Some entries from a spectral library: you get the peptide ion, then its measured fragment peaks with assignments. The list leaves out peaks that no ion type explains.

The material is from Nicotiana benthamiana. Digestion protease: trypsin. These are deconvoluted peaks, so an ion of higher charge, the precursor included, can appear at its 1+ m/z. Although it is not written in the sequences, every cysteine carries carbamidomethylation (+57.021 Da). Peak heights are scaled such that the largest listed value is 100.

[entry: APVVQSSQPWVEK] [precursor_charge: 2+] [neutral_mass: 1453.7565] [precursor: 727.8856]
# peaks
129.102 15 y1-H2O
141.102 33 a2
147.113 18 y1
169.097 66 b2
169.133 25 PV-CO internal
197.128 44 PV internal
258.145 12 y2-H2O
268.166 84 b3
276.155 18 y2
296.197 14 PVV internal
339.239 24 a4
367.234 30 b4
375.222 13 y3
495.292 14 b5
658.356 69 y5
797.417 14 b8
873.446 24 y7
960.477 85 y8
1071.509 22 y9-NH3
1088.536 82 y9
1187.605 100 y10
1286.673 32 y11
1383.725 40 y12
Match confidence: confident, 99%

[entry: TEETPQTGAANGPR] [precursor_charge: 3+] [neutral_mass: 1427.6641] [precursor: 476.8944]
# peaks
101.071 35 imm. Q
175.119 100 y1
203.103 56 a2
231.097 39 b2
443.236 23 y4
461.188 33 b4
514.273 64 y5
526.272 37 y11-H2O(2+)
642.332 79 y7
743.380 63 y8
Match confidence: confident, 99%

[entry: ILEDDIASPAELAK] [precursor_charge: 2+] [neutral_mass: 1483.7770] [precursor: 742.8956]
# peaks
129.102 11 y1-H2O
147.113 10 y1
199.180 77 a2
215.139 7 LE-CO internal
218.150 6 y2
227.175 50 b2
243.134 10 LE internal
331.234 6 y3
342.093 6 EDD-H2O internal
356.218 8 b3
358.161 6 LED internal
360.104 13 EDD internal
411.225 7 PAEL internal
473.187 17 LEDD internal
558.276 6 a5
568.260 5 b5-H2O
586.272 22 b5
628.366 42 y6
715.398 50 y7
786.435 100 y8
899.519 30 y9
1014.546 25 y10
1129.571 52 y11
1240.604 14 y12-H2O
1258.615 84 y12
1371.698 16 y13
Match confidence: confident, 99%

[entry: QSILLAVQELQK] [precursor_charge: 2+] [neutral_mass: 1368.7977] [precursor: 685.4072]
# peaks
101.071 16 a1
129.102 13 y1-H2O
147.113 22 y1
198.087 17 b2-H2O
216.098 23 b2
227.175 31 IL internal
275.169 16 y2
311.172 33 b3-H2O
312.155 17 b3-NH3
329.181 33 b3
388.256 13 y3
424.255 12 b4-H2O
425.238 22 b4-NH3
517.299 12 y4
645.356 21 y5
744.426 44 y6
815.462 100 y7
928.546 83 y8
1041.637 51 y9
1154.715 23 y10
Match confidence: confident, 99%

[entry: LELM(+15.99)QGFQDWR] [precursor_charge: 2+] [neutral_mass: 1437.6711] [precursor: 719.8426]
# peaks
120.081 35 imm. F
175.119 32 y1
215.139 36 a2
243.134 66 b2
261.126 13 LM(+15.99) internal
356.218 22 b3
361.198 78 y2
476.224 15 y3
604.279 18 y4
751.351 19 y5
808.373 89 y6
919.400 27 y7-NH3
936.432 100 y7
1019.467 23 y8-CH4SO
1083.467 55 y8
1132.552 36 y9-CH4SO
1196.553 43 y9
Match confidence: confident, 99%

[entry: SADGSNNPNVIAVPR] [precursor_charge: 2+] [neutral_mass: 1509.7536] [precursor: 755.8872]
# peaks
131.081 5 a2
159.076 8 b2
175.119 7 y1
272.172 45 y2
371.240 14 y3
442.277 29 y4
555.361 34 y5
629.218 9 b7-NH3
646.242 7 b7
654.428 7 y6
768.472 6 y7
865.525 100 y8
979.573 17 y9
1093.612 16 y10
1180.646 6 y11
1237.667 5 y12
Match confidence: confident, 99%